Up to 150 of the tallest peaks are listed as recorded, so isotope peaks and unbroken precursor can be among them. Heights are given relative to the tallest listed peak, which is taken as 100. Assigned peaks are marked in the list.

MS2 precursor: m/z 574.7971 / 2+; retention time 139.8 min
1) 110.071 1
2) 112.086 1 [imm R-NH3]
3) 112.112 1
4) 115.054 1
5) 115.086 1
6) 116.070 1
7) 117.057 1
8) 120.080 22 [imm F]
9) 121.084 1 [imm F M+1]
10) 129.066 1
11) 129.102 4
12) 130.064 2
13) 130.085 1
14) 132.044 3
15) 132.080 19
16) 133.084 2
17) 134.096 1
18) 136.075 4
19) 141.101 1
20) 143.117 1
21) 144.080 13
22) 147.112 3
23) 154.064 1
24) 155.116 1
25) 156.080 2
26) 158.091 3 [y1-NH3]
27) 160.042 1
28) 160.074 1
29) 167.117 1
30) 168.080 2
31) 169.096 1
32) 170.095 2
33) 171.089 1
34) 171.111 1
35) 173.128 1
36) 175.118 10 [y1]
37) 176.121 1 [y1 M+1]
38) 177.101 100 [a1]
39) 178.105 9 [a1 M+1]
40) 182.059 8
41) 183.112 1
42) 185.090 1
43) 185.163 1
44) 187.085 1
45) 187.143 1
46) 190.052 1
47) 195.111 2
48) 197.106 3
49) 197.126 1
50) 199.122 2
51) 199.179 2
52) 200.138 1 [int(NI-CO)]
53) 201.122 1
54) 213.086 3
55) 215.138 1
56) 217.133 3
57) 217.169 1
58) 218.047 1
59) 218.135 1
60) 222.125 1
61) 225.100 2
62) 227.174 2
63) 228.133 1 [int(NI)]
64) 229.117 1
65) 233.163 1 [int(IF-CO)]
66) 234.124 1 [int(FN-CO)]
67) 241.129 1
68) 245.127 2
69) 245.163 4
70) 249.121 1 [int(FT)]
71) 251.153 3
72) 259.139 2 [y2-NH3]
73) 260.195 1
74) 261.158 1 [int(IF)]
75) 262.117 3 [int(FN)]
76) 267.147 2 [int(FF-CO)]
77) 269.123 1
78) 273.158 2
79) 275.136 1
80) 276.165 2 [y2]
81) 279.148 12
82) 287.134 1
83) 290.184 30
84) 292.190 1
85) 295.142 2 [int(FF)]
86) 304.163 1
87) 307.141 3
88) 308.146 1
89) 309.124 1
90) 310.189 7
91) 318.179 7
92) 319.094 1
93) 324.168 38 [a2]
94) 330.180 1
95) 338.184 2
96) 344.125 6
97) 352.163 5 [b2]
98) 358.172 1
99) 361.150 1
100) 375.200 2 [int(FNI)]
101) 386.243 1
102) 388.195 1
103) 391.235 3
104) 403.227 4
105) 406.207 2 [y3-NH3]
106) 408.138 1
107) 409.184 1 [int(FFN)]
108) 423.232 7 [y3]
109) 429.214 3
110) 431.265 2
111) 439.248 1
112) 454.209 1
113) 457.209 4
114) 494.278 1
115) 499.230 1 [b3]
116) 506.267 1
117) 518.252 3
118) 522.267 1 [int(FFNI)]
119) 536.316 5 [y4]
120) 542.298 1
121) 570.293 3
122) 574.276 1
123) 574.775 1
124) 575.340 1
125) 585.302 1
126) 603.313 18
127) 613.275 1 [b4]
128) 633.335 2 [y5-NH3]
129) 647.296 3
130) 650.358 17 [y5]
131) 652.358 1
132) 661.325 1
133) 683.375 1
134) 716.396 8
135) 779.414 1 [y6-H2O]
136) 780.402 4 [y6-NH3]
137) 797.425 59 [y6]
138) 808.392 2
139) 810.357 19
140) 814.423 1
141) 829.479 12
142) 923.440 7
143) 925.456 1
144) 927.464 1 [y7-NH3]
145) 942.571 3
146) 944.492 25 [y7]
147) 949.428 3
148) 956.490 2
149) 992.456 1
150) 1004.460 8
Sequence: [+57.0215]-FFFNIFTR
Certainty: 85%
Molecular formula: C58H77N13O12
Intensity explained: 52%
Bond coverage: 7 of 7
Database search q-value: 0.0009
Source protein: Tissue factor pathway inhibitor (TFPI, P10646)
Location: 70-77
Taxon: Homo sapiens
Precursor neutral mass: 1147.580 Da
Residues the ladder does not order: none

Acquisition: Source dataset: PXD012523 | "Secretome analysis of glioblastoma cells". The analysed material came from Homo sapiens. Sample details: strain: LN308 glioblastoma cell line; material: conditioned medium (secretome); medium: serum-free DMEM; extract: ethanol-precipitated proteins, tryptic digest. Digestion protease: trypsin. The peptides were measured on Q Exactive.